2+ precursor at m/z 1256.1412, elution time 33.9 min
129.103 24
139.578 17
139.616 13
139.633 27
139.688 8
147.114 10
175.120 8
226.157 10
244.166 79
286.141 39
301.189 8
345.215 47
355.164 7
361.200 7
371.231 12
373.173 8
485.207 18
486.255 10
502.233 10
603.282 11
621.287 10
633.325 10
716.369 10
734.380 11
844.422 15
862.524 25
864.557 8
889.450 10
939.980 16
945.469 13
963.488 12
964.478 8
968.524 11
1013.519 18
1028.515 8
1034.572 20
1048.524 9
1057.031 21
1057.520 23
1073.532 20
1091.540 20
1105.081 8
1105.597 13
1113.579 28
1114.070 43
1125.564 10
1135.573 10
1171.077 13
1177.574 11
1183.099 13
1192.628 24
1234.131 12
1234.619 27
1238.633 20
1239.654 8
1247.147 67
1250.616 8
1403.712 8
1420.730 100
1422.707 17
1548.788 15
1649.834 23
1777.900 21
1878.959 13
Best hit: GLDISFTGATQPMSAGDRFTITPK
Estimated probability: 0.99
Next best: none
Modifications: none; Formula: C110H175N29O36S; Protein's organism: Nitratidesulfovibrio vulgaris; Residues whose order the peaks leave open: G1-L2, G8-A9, P12-M13, G16-D17, R18-I21
What each peak is: y1-H2O (129.10), y1 (147.11), y2-H2O (226.16), y2 (244.17), b3 (286.14), y3 (345.22), b5 (486.26), b6 (633.33), b7-H2O (716.37), b7 (734.38), b9-H2O (844.42), y7 (862.52), y17^2+ (889.45), y18^2+ (939.98), b10-H2O (945.47), b10 (963.49), y19^2+ (1013.52), y9 (1034.57), y20-NH3^2+ (1048.52), y20^2+ (1057.03), b11-H2O (1073.53), b11 (1091.54), y10 (1105.60), y21^2+ (1113.58), b22-H2O^2+ (1125.56), y22^2+ (1171.08), b23^2+ (1183.10), y11 (1192.63), precursor-H2O^2+ (1247.15), y13-NH3 (1403.71), y13 (1420.73), y14 (1548.79), y15 (1649.83), y17 (1777.90), y18 (1878.96)

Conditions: Species in the dataset: Nitratidesulfovibrio vulgaris str. Hildenborough and Methanococcus maripaludis S2. The sample: material: whole cells; medium: CCMA medium, anaerobic, 37 °C; time: stationary phase. Digestion enzyme: trypsin. Spectra from Orbitrap Exploris 480, fragmentation method HCD.